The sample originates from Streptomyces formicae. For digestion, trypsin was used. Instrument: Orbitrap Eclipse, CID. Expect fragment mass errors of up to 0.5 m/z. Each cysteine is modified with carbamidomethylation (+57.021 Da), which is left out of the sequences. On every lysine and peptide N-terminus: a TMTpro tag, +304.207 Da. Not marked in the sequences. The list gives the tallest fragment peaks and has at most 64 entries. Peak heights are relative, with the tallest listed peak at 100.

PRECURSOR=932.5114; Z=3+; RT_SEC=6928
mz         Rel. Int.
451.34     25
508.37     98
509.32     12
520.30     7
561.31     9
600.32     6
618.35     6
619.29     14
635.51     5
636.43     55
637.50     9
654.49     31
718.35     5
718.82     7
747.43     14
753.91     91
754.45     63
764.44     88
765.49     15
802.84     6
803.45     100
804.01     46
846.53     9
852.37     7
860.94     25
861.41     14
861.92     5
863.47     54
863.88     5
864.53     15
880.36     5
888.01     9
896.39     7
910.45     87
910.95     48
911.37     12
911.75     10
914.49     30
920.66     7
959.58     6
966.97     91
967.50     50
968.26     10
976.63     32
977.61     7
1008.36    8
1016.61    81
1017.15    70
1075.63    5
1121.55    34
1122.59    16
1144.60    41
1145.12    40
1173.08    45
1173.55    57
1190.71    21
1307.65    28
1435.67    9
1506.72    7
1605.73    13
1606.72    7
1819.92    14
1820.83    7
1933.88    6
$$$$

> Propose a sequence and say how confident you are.
* NTPFDEIWQAVDVLVQQGK 0.99

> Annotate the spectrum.
b11^2 (803.45), y2 (508.37), b14^2 (966.97), b10^2 (753.91), y4 or b4 (764.44), b13^2 (910.45), y15^2 or b15^2 (1016.61), b18^2 (1173.55), y3 (636.43), y5 (863.47), b17^2 (1144.60), b7 (1121.55), y6 (976.63), b8^2 (654.49), b8 (1307.65), y1 (451.34), b12^2 (860.94), y8 (1190.71), b7 isotope (1122.59), y3-NH3 (619.29), b13 (1819.92), b4-NH3 or y4-NH3 (747.43), b11 (1605.73), y2 isotope (509.32), b7^2 (561.31), b9 (1435.67), y3 isotope (637.50), y5-NH3 (846.53), b10 (1506.72), b2 (520.30), y6 isotope (977.61), b13 isotope (1820.83), b11 isotope (1606.72), b3-NH3 (600.32), y3-H2O (618.35), b9^2 (718.35), y7 (1075.63)